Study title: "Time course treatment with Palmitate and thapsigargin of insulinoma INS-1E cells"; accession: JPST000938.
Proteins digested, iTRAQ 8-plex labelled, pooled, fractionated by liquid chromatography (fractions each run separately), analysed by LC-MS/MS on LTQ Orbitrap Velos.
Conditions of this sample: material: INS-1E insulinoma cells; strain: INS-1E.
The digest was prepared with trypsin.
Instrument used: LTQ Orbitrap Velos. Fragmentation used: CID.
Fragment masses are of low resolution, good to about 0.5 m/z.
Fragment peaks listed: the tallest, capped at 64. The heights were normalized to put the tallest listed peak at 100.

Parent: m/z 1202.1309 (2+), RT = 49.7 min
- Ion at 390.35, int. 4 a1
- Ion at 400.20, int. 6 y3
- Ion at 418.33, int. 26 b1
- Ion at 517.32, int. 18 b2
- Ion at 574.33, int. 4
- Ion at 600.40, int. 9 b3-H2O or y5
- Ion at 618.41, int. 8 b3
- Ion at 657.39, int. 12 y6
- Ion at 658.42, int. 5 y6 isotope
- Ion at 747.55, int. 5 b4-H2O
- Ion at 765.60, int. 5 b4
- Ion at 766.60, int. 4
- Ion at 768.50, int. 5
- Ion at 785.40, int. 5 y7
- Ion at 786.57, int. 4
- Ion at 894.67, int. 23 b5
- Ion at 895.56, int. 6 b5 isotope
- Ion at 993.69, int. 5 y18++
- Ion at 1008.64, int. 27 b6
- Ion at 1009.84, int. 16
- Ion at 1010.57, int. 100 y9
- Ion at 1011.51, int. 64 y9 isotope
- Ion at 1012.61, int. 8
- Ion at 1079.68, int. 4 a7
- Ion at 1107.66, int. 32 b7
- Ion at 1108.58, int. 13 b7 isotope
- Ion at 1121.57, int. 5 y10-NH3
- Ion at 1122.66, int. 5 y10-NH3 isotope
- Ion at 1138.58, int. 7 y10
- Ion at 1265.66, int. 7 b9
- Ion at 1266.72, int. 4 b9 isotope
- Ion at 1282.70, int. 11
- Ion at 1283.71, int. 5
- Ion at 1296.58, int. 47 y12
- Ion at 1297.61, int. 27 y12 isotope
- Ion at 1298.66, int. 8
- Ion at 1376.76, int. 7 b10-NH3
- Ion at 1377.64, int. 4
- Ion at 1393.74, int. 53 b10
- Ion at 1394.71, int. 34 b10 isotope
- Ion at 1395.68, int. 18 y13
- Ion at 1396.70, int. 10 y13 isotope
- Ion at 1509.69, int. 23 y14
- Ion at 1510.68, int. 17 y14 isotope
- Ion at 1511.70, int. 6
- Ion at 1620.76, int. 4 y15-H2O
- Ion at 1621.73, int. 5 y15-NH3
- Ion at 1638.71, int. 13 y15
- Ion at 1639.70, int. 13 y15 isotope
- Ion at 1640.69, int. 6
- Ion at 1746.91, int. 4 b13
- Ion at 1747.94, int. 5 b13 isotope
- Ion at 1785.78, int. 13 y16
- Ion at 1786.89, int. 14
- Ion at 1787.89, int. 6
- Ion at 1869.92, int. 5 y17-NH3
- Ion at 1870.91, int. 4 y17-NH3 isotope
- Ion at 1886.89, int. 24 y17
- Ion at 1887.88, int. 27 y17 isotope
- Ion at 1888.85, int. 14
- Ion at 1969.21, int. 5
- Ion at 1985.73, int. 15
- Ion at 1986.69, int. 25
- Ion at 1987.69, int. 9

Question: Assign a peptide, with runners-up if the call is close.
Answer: [iTRAQ8plex]-LVTFENVTGQPQQGAEQPR
Match probability: 99%

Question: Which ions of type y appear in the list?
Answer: y3, y6, y7, y9, y10, y12, y13, y14, y15, y16, y17 and y18.

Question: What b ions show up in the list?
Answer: b1, b2, b3, b4, b5, b6, b7, b9, b10 and b13.

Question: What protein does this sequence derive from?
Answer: Protein transport protein Sec31A (Sec31a, Q9Z2Q1, Rattus norvegicus), residues 404 to 422.

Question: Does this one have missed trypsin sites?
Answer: There are none.